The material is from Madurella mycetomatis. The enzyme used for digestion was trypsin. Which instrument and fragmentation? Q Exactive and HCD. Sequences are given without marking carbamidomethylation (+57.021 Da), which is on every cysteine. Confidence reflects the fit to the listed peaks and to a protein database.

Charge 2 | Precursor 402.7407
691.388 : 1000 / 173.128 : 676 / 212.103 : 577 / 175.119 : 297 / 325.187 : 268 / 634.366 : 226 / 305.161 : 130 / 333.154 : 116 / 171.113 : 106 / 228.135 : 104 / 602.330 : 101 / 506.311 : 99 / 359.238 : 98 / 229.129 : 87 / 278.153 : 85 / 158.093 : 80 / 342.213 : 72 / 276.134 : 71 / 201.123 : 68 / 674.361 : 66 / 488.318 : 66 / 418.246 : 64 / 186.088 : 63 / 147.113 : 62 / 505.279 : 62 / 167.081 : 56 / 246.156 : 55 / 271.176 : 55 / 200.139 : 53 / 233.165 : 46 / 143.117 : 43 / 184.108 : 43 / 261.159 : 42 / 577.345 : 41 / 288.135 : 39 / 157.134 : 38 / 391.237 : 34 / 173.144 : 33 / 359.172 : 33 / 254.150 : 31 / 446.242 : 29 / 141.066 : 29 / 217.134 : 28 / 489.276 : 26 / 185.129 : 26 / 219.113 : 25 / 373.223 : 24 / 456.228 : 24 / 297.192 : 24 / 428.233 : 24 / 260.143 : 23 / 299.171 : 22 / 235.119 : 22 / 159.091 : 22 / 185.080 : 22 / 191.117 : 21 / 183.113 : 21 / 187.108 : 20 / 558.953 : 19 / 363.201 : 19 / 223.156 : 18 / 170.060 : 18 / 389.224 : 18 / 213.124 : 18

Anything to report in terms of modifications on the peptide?
None.

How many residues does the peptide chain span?
8 amino acid residues.

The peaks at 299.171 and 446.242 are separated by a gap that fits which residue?
Difference 147.071, in line with phenylalanine (F) (residue mass 147.068).

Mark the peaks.
143.117 (a(2)+), 157.134 (LA-CO internal), 158.093 (y(1)-NH3+), 171.113 (b(2)+), 175.119 (y(1)+), 185.129 (LA internal), 186.088 (GGA internal), 191.117 (AF-CO internal), 200.139 (a(3)+), 219.113 (AF internal), 228.135 (b(3)+), 229.129 (y(2)-NH3+), 233.165 (FL-CO internal), 246.156 (y(2)+), 261.159 (FL internal), 271.176 (a(4)+), 276.134 (GAF internal), 299.171 (b(4)+), 333.154 (GGAF internal), 342.213 (y(3)-NH3+), 359.238 (y(3)+), 418.246 (a(5)+), 428.233 (b(5)-H2O+), 446.242 (b(5)+), 506.311 (y(4)+), 577.345 (y(5)+), 634.366 (y(6)+), 674.361 (y(7)-NH3+), 691.388 (y(7)+)

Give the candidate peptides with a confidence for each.
- IGGAFLAR (confidence 99%)

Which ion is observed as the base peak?
The peak at m/z 691.388 is the ion y(7)+, which here means the last 7 residues (GGAFLAR), charge 1+.

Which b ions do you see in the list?
b2, b3, b4 and b5.

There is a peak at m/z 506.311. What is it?
m/z 506.311 is y(4)+: the last 4 residues (FLAR), charge 1+.